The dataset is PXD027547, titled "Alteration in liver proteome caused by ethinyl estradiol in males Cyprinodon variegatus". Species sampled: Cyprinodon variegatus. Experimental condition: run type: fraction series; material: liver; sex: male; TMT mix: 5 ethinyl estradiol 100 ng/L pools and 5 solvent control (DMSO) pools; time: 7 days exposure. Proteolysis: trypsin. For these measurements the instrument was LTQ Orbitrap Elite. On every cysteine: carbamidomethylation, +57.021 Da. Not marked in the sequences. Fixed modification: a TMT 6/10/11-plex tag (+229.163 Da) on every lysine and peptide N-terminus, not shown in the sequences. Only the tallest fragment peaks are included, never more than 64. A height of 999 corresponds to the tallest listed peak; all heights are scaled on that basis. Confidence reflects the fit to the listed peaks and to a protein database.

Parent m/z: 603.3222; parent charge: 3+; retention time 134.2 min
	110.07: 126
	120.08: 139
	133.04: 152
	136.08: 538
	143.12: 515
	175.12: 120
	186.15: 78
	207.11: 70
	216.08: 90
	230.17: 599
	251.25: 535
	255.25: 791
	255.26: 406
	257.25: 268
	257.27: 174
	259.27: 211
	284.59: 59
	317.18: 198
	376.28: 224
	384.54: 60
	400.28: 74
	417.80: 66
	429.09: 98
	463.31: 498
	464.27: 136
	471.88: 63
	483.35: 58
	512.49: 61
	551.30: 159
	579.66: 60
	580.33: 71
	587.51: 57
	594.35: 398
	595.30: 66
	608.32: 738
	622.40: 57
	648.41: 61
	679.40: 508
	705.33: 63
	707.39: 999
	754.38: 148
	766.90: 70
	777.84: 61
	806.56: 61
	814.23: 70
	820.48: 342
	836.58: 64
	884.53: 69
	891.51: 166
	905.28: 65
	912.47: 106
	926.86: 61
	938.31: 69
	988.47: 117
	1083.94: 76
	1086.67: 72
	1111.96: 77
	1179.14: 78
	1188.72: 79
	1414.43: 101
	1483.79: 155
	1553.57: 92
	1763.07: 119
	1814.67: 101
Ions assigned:
mz,ion
707.39,b5
608.32,b4
230.17,whole tag
136.08,Y immonium
679.40,a5
463.31,y2
594.35,y3
820.48,b6
376.28,y1
891.51,b7
551.30,b3
133.04,C(cam) immonium
754.38,y4
120.08,F immonium
464.27,b2
988.47,y6
580.33,a4
Rank 1: SFSGVLAYCMSK
ID confidence: 0.99
Modifications: only the fixed ones | Molecular formula: C75[13C]8H132N16[15N]2O22S2 | Theoretical neutral mass: 1806.9414 Da | Intensity explained: 49% | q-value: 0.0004